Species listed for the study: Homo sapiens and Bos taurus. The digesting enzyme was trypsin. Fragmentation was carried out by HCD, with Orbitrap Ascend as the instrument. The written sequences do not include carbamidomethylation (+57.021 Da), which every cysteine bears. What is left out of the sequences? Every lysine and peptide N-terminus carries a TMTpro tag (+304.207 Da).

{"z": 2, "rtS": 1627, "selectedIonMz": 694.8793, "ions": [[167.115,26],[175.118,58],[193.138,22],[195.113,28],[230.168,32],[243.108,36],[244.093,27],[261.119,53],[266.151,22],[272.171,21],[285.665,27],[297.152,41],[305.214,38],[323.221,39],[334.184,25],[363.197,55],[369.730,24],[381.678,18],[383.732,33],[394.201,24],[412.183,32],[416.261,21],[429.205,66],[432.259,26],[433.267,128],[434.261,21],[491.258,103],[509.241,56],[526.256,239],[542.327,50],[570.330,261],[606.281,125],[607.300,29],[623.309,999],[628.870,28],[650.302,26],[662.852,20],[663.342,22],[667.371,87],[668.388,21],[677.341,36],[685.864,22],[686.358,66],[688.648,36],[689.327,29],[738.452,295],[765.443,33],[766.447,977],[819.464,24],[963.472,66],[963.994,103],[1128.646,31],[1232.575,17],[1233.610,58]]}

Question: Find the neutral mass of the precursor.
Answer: Taking the proton mass 1.00728 off the m/z and then multiplying by 2 gives 1387.744 Da.

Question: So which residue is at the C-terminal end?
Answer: Asparagine, i.e. N.

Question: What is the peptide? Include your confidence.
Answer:
* QHPVPPPAQN [99%]

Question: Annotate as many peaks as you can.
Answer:
* 261.119 = y2
* 429.205 = y4
* 526.256 = y5
* 623.309 = y6
* 433.267 = b1
* 570.330 = b2
* 667.371 = b3
* 766.447 = b4
* 432.259 = b5^2
* 1128.646 = b8
* 243.108 = y2-H2O
* 244.093 = y2-NH3
* 412.183 = y4-NH3
* 509.241 = y5-NH3
* 606.281 = y6-NH3
* 542.327 = a2
* 738.452 = a4
* 685.864 = prec-H2O^2
* 686.358 = prec-NH3^2
* 167.115 = PP-CO internal
* 195.113 = PP internal
* 297.152 = PAQ internal
* 334.184 = HPV internal
* 363.197 = PPPA internal
* 491.258 = PPPAQ internal
* 305.214 = intact tag